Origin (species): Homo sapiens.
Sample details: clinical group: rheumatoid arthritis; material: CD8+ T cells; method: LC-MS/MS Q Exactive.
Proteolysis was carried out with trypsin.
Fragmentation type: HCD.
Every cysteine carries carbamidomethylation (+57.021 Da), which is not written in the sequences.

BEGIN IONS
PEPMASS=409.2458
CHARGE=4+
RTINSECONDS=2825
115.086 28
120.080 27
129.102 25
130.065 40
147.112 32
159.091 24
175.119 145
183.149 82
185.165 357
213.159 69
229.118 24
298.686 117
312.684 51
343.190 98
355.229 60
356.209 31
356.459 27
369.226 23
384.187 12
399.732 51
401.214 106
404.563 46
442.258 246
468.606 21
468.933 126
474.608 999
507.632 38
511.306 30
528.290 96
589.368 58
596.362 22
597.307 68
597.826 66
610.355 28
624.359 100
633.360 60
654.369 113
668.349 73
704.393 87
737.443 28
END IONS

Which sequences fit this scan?
1) LVPLRAWLAGRPER (very high)

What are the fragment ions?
{"imm(W)": 159.091, "y1": 175.119, "a2": 185.165, "b2": 213.159, "y6(2+)": 343.190, "y12(4+)": 356.209, "y12(4+) M+1": 356.459, "y3-17": 384.187, "y7(2+)": 399.732, "y3": 401.214, "y10(3+)": 404.563, "y11(3+)": 442.258, "y12(3+)": 474.608, "y13(3+)": 507.632, "y9(2+)": 528.290, "y5-17": 597.307, "y10-17(2+)": 597.826, "int PLRAW": 624.359, "y11-17(2+)": 654.369, "y6-17": 668.349, "int PLRAWL": 737.443}